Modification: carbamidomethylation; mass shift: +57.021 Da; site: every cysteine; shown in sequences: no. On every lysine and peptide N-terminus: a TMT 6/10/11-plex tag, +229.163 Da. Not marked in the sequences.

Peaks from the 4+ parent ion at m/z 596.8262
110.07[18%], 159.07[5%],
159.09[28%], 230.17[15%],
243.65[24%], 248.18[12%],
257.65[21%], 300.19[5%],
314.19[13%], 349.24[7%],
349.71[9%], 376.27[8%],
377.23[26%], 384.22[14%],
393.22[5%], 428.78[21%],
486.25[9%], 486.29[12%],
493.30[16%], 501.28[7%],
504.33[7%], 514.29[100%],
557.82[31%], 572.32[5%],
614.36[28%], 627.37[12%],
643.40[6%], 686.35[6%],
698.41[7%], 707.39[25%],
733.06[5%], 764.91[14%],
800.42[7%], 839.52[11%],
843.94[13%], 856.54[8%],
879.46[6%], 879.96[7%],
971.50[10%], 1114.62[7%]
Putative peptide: FHLASADWIEEPVRQK
Certainty: 99%
Lower-ranked matches: nothing close
Modified residues: only the fixed ones
Monoisotopic mass: 2383.3054 Da
Matched intensity: 89%
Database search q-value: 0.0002
From protein: Large ribosomal subunit protein mL62 (Mrpl58, Q8R035)
Location: 103-118
Taxon: Mus musculus
Annotation: b_2 at 514.29, y_7(2+) at 557.82, immonium W at 159.09, y_8(2+) at 614.36, b_1 at 377.23, y_9(2+) at 707.39, b_2(2+) at 257.65, y_5(2+) at 428.78, immonium H at 110.07, y_6(2+) at 493.30, tag ion at 230.17, b_5-18(2+) at 384.22, y_10(2+) at 764.91, b_3(2+) at 314.19, y_12(2+) at 843.94, a_2 at 486.29, b_3 at 627.37, y_5-17 at 839.52, b_7 at 971.50, b_7(2+) at 486.25, b_4(2+) at 349.71, y_5 at 856.54, y_1 at 376.27, y_7 at 1114.62, b_4 at 698.41, y_13(2+) M+1 at 879.96, y_2 at 504.33, a_1 at 349.24, y_11(2+) at 800.42, y_3-17 at 643.40, y_13(2+) at 879.46, int. AS at 159.07, b_5(2+) at 393.22

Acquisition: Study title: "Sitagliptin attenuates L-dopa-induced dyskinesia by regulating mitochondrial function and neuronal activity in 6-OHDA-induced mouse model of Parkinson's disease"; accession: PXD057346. Species: Mus musculus. The sample: run type: fraction series; material: striatum; mixed conditions: vehicle + L-dopa and sitagliptin + L-dopa; fraction: fraction 09. Proteins were subjected to digestion with trypsin. Measured on Orbitrap Exploris 240 (HCD).